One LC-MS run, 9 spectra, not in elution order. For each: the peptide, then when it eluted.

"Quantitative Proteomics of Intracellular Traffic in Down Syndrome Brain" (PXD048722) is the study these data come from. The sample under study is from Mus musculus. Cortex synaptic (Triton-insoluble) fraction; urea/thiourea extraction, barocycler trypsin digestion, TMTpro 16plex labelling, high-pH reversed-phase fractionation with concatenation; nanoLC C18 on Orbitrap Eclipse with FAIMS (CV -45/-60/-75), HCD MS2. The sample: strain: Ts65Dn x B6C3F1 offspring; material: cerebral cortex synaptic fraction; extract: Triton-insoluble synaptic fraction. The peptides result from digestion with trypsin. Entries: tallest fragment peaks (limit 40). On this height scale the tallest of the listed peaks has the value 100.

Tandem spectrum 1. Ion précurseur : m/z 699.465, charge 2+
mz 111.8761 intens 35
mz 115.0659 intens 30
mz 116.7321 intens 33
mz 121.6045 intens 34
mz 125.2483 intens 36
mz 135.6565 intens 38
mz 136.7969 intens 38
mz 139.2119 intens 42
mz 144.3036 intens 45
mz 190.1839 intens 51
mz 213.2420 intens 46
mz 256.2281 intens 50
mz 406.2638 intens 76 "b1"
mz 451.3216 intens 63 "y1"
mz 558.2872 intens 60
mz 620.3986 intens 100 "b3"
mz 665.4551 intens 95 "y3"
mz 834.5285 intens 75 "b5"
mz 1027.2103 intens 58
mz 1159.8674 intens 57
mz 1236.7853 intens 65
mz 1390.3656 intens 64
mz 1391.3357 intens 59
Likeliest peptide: [TMTpro]-TITITLK[TMTpro] (almost certain, 99%)
RT: 145.5 min

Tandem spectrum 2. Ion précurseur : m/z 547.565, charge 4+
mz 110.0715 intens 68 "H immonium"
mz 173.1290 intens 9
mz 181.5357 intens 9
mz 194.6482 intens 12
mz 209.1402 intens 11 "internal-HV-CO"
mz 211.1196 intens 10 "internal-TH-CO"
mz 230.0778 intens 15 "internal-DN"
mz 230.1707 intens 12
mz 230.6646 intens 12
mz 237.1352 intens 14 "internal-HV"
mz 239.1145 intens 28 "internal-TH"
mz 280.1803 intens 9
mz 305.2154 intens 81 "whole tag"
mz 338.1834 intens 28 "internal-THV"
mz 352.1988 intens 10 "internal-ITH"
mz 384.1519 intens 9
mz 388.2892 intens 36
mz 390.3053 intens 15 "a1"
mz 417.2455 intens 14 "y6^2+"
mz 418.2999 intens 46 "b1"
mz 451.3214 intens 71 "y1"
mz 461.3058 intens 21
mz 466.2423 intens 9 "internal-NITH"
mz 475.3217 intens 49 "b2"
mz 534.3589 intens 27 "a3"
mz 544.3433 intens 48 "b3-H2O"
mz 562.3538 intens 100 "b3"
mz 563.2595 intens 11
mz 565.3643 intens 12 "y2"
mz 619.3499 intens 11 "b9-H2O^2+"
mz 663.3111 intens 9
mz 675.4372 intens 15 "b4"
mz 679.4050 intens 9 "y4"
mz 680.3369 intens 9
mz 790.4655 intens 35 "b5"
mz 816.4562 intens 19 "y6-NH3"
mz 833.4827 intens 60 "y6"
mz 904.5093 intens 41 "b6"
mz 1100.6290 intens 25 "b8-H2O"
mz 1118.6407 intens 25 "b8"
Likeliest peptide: [TMTpro]-IGSLDNITHVPGGGNK[TMTpro] (almost certain, 99%)
RT: 128.0 min

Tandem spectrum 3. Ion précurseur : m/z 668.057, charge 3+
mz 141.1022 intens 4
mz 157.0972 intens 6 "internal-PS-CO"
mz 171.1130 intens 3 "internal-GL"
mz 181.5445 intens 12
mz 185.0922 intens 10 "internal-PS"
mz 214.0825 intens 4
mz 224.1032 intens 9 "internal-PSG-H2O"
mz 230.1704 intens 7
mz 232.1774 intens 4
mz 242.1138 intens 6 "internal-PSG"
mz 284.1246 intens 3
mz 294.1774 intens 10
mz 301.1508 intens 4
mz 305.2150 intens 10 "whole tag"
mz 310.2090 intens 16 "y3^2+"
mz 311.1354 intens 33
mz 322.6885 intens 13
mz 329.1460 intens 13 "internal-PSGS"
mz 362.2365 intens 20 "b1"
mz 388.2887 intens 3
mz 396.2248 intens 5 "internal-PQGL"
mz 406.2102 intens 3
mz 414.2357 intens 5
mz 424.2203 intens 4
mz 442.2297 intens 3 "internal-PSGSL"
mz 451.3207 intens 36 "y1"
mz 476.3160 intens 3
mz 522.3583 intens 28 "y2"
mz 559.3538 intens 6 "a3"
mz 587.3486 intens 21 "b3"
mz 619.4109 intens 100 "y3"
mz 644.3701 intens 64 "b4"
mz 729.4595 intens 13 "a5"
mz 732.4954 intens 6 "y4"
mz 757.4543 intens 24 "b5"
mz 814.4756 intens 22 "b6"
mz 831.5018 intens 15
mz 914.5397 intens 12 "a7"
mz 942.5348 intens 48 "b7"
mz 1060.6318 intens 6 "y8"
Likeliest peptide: [TMTpro]-GPQGLGQPSGSLPAK[TMTpro] (almost certain, 99%)
RT: 105.3 min

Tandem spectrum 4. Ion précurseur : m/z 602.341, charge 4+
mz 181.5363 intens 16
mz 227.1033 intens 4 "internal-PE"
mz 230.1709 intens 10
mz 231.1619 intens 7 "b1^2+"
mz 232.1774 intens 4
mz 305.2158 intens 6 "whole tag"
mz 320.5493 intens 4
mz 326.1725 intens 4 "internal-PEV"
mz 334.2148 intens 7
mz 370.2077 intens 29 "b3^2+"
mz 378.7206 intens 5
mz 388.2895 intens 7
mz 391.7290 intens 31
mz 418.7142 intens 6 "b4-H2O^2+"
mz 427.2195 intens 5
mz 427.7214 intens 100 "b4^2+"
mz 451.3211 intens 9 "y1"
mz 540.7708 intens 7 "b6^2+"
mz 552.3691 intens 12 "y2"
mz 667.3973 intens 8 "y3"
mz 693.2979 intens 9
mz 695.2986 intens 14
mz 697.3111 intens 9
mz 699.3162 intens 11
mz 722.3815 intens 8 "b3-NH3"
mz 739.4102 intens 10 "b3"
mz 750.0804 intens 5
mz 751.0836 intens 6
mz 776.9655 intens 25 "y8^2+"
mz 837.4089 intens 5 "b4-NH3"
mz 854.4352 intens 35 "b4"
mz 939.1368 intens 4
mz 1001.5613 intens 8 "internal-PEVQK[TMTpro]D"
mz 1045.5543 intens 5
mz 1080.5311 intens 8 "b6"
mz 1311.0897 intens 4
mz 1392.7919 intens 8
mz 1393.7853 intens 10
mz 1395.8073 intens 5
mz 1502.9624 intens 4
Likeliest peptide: [TMTpro]-RYDDPEVQK[TMTpro]DTK[TMTpro] (almost certain, 99%)
RT: 65.5 min

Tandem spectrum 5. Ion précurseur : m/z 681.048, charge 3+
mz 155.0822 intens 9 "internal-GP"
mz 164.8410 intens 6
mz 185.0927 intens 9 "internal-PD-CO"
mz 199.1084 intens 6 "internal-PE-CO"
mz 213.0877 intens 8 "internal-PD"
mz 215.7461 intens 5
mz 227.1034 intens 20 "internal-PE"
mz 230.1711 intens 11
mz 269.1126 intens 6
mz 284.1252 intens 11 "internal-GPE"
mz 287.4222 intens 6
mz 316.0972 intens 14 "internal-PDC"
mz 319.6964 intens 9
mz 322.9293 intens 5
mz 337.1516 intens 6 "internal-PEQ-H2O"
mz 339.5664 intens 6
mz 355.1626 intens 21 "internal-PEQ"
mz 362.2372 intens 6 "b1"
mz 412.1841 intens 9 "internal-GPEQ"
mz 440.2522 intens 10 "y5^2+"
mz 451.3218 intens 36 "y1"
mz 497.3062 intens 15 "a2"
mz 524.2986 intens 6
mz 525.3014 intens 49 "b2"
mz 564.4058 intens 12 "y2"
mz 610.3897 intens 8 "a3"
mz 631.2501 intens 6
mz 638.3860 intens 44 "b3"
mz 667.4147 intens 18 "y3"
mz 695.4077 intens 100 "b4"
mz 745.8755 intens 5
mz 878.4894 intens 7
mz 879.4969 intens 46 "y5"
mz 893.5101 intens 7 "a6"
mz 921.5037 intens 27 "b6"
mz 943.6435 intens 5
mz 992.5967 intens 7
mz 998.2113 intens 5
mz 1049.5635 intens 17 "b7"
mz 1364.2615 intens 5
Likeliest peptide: [TMTpro]-GYLGPEQLPDCLK[TMTpro] (almost certain, 99%)
RT: 162.2 min

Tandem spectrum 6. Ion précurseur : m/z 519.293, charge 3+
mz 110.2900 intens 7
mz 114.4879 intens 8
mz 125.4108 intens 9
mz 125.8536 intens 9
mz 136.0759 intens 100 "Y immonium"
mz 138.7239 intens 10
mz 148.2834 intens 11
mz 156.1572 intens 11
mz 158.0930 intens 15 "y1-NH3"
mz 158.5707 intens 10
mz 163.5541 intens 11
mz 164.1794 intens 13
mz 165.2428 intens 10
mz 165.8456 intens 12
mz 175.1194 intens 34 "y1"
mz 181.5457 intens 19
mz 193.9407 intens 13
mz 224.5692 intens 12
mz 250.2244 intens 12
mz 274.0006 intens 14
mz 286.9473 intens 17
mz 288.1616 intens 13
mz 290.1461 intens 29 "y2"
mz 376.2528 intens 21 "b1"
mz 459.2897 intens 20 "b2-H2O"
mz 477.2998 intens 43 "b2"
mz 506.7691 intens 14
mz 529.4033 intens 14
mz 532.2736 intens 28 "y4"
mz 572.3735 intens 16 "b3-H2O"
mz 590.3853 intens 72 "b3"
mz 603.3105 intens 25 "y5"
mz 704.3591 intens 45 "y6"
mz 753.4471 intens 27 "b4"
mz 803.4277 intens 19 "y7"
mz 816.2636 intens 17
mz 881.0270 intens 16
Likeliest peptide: [TMTpro]-ATLYVTAIEDR (almost certain, 99%)
RT: 136.1 min

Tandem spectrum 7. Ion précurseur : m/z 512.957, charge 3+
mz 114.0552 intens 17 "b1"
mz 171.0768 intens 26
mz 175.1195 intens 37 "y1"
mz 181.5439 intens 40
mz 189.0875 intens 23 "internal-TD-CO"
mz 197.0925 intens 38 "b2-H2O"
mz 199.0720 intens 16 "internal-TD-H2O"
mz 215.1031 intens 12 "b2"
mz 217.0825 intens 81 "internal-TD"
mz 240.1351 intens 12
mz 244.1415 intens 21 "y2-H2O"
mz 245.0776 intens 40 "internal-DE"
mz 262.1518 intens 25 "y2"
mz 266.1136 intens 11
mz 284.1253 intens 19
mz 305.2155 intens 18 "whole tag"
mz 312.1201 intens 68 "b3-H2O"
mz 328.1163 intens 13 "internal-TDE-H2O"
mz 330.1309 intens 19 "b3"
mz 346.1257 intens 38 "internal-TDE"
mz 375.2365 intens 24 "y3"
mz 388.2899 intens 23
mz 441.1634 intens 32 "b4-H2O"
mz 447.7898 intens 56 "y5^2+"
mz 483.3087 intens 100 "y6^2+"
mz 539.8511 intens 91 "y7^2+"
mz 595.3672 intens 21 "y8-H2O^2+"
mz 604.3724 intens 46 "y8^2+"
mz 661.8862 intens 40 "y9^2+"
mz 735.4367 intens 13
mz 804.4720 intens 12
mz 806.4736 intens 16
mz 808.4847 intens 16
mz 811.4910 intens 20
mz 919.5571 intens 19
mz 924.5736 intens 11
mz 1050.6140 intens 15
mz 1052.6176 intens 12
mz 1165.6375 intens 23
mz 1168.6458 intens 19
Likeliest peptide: [Acetyl]-ATDELASK[TMTpro]LSR (almost certain, 99%)
RT: 117.8 min

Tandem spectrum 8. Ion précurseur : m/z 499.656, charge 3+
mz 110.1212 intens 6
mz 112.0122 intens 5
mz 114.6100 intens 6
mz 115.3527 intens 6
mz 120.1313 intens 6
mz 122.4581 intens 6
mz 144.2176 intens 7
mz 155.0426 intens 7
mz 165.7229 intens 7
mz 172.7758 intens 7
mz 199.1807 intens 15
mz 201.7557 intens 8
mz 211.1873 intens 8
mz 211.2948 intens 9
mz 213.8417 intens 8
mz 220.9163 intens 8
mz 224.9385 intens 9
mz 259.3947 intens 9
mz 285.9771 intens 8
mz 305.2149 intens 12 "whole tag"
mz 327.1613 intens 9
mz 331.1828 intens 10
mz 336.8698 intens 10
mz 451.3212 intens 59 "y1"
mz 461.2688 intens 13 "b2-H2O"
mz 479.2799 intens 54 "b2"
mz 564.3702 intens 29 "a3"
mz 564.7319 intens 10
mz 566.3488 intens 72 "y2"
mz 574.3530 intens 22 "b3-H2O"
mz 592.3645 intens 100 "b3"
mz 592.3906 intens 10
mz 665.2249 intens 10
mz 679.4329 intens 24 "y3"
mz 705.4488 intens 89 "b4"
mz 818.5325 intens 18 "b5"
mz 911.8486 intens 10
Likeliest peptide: [TMTpro]-SSILLIDK[TMTpro] (almost certain, 99%)
RT: 151.9 min

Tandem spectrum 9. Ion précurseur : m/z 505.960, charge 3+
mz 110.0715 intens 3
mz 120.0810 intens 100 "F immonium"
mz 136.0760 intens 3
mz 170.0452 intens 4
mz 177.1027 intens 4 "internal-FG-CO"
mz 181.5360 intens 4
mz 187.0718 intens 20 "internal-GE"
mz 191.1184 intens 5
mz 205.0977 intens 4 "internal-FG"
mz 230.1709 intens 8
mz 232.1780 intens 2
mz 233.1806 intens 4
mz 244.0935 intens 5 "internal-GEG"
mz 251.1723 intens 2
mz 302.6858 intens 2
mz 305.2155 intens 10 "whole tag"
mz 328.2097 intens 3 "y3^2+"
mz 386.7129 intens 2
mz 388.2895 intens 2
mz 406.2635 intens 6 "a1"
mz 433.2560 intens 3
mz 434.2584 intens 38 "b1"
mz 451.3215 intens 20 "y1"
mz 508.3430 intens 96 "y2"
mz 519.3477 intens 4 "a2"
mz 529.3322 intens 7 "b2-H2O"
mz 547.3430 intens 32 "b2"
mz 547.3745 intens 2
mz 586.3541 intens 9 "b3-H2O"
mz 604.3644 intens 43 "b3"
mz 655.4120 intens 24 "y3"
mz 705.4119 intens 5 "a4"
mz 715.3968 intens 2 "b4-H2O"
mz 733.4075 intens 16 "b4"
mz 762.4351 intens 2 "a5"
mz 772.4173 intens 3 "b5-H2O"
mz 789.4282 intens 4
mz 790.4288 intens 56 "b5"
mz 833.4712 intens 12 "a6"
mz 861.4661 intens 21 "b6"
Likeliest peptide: [TMTpro]-ELGEGAFGK[TMTpro] (almost certain, 99%)
RT: 113.9 min